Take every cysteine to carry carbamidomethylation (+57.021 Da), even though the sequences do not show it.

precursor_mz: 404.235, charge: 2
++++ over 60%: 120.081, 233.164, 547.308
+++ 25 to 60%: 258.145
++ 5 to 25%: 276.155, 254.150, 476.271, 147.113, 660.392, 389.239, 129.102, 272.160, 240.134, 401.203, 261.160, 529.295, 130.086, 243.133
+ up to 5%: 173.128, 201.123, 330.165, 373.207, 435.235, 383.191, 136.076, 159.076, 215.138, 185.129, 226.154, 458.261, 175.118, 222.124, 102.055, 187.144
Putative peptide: FIASIEK - 60%; or FLASIEK - 35%
The sequence fits with Ile and with Leu.
Fragment assignments (first sequence): Imm-E = 102.055, Imm-F = 120.081, y1-H2O = 129.102, y1-NH3 = 130.086, y1 = 147.113, internal AS = 159.076, internal SI-CO = 173.128, internal IA = 185.129, internal SI = 201.123, internal IE-CO = 215.138, a2 = 233.164, internal IE = 243.133, internal IAS-H2O = 254.150, y2-H2O = 258.145, b2 = 261.160, internal IAS = 272.160, y2 = 276.155, internal SIE = 330.165, y3 = 389.239, internal ASIE = 401.203, y4-H2O = 458.261, y4 = 476.271, y5-H2O = 529.295, y5 = 547.308, y6 = 660.392

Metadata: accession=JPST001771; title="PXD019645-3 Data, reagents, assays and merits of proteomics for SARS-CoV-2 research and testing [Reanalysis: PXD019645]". Experimental condition: material: cells. Digestion of the proteins employed trypsin. MS used: Orbitrap Fusion Lumos.